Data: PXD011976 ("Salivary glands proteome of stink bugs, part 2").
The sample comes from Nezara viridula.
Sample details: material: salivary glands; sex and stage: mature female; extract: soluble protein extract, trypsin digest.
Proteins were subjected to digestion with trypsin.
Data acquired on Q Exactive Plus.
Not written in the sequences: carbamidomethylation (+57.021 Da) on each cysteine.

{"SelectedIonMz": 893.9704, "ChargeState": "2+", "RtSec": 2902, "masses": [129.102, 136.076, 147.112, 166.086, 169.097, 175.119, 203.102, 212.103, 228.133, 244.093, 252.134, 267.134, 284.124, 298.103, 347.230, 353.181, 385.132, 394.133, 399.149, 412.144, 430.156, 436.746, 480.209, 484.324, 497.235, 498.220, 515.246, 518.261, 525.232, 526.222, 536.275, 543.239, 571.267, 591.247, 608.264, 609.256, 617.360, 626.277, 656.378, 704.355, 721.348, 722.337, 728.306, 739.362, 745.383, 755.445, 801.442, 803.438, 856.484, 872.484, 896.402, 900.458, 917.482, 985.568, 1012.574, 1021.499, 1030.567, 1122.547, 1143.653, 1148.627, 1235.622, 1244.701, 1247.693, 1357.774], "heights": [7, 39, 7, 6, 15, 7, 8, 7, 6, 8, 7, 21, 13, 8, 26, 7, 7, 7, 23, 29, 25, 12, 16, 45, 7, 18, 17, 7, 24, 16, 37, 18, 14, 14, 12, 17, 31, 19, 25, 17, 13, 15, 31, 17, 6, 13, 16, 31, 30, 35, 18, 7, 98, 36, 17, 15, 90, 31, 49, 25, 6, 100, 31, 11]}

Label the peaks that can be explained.
147.112 y1, 347.230 y3, 617.360 y6, 803.438 y7, 917.482 y8, 1030.567 y9, 1143.653 y10, 1244.701 y11, 1357.774 y12, 430.156 b4, 543.239 b5, 129.102 y1-H2O, 900.458 y8-NH3, 298.103 b3-H2O, 412.144 b4-H2O, 525.232 b5-H2O, 626.277 b6-H2O, 739.362 b7-H2O, 515.246 a5, 228.133 internal-NI, 244.093 internal-EN

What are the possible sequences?
EGENITLINWGNVSIK (confidence 0.99)

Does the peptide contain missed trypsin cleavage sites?
Missed sites: 0.

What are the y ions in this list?
y1, y3, y6, y7, y8, y9, y10, y11 and y12.

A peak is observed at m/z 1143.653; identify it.
The ion at m/z 1143.653 is y10, corresponding to the last 10 residues (LINWGNVSIK), charge 1+.

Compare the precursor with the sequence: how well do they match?
Calculation gives m/z 893.9703, hence an error of +0.1 ppm.